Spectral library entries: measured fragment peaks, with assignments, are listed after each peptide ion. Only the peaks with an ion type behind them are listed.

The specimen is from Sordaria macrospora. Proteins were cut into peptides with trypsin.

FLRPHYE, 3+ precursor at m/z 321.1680
- 70.065;6 (imm P)
- 84.045;8 (imm E-H2O)
- 86.097;16 (imm L/I)
- 110.071;6 (imm H)
- 120.081;100 (imm F)
- 130.050;5 (y1-H2O)
- 136.076;58 (imm Y)
- 148.061;7 (y1)
- 233.165;4 (a2)
- 235.118;5 (PH internal)
- 270.193;6 (LR internal)
- 311.123;9 (y2)
- 391.217;1 (RPH internal)
- 417.260;2 (b3)
- 448.181;1 (y3)
- 504.304;39 (LRPH internal)
- 545.237;2 (y4)
- 623.373;1 (a5)
- 651.371;5 (b5)
- 814.416;14 (y6)
Certainty: high

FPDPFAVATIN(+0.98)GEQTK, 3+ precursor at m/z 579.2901
- 120.078;13 (imm F)
- 129.102;4 (y1-H2O)
- 185.091;3 (PD-CO internal)
- 213.088;7 (PD internal)
- 217.133;7 (a2)
- 245.128;9 (b2)
- 248.161;7 (y2)
- 302.098;4 (N(+0.98)GE internal)
- 316.165;12 (PFA internal)
- 359.193;4 (y3-NH3)
- 360.158;7 (b3)
- 376.218;4 (y3)
- 415.233;8 (PFAV internal)
- 430.154;3 (N(+0.98)GEQ internal)
- 457.206;6 (b4)
- 486.268;4 (PFAVA internal)
- 505.262;3 (y4)
- 528.245;9 (PDPFA internal)
- 562.284;21 (y5)
- 604.271;3 (b5)
- 627.309;8 (PDPFAV internal)
- 659.294;7 (y6-H2O)
- 660.285;9 (y6-NH3)
- 675.313;30 (b6)
- 677.310;100 (y6)
- 746.375;5 (y14++)
- 774.377;19 (b7)
- 790.394;22 (y7)
- 845.413;11 (b8)
- 891.447;9 (y8)
- 928.452;19 (b9-H2O)
- 944.469;6 (y9-H2O)
- 962.469;5 (y9)
Certainty: high